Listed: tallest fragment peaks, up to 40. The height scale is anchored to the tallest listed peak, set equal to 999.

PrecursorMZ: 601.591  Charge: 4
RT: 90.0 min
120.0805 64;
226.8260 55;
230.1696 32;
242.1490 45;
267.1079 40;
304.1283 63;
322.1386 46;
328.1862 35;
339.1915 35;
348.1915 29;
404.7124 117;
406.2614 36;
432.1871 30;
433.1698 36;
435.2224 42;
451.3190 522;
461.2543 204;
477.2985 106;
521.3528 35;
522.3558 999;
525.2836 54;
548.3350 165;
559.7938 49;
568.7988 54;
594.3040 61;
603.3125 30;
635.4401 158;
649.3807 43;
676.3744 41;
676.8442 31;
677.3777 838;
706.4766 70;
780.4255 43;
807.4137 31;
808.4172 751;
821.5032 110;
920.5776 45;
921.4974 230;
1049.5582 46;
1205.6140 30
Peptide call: (tmtpro)-TAAEMIQSSFLVDAIAK(tmtpro) - 99%
Calculated monoisotopic mass: 2402.3376 Da; Protein match: Trigger factor (tig, Q6MH01); Protein's organism: Bdellovibrio bacteriovorus
Peak assignments: {"120.0805": "F immonium", "242.1490": "int. IQ", "304.1283": "int. SSF-18", "322.1386": "int. SSF", "328.1862": "int. LVD", "348.1915": "int. SFL", "406.2614": "b1", "435.2224": "int. SSFL", "451.3190": "y1", "477.2985": "b2", "522.3558": "y2", "548.3350": "b3", "635.4401": "y3", "649.3807": "a4", "677.3777": "b4", "706.4766": "y4", "780.4255": "a5", "808.4172": "b5", "821.5032": "y5", "920.5776": "y6", "921.4974": "b6", "1049.5582": "b7", "1205.6140": "b9-18"}

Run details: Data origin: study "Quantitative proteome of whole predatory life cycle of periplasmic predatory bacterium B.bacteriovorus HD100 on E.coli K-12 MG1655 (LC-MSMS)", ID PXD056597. The analysed material came from Bdellovibrio bacteriovorus HD100. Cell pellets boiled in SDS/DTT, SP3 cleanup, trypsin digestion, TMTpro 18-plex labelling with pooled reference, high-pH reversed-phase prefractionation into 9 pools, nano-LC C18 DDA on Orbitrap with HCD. Protease for the digest: trypsin. Data acquired on Orbitrap Fusion Lumos.